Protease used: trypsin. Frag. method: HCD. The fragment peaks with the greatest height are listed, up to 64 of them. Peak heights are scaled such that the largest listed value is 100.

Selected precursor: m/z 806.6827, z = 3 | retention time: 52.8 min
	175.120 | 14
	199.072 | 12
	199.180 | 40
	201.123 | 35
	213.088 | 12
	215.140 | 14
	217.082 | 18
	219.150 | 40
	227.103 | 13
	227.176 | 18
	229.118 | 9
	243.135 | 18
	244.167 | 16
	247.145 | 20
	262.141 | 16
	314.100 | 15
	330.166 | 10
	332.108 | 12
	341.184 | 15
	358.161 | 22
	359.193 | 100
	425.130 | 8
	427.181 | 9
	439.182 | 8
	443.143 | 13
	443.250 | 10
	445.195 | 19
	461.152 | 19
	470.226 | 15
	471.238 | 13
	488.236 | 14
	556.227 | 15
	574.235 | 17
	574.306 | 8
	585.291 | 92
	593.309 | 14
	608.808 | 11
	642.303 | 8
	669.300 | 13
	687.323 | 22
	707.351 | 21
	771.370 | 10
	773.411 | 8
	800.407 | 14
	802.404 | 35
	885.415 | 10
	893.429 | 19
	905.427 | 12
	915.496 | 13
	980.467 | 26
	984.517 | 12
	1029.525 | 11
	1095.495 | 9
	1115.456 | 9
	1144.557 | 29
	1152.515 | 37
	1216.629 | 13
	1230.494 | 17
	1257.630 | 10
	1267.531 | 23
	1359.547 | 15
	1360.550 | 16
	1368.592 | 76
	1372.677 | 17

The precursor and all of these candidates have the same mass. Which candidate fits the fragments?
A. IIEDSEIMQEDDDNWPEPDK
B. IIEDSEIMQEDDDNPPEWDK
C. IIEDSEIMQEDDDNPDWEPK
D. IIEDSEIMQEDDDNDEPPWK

Chosen: A (IIEDSEIMQEDDDNWPEPDK). How many b and y ions match? 12 for A, 10 for B, 10 for C and 9 for D.

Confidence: secure
Fragment annotation:
199.180 a2
227.176 b2
262.141 y2
314.100 internal EDS-H2O
330.166 internal SEI
332.108 internal EDS
341.184 y3-H2O
358.161 internal IED
359.193 y3
439.182 internal PEPD
445.195 internal IEDS
461.152 internal EDSE
470.226 y4-H2O
488.236 y4
585.291 y5
687.323 b6
771.370 y6
800.407 b7
885.415 y7
1115.456 y9
1230.494 y10
1359.547 y11
1360.550 y11 isotope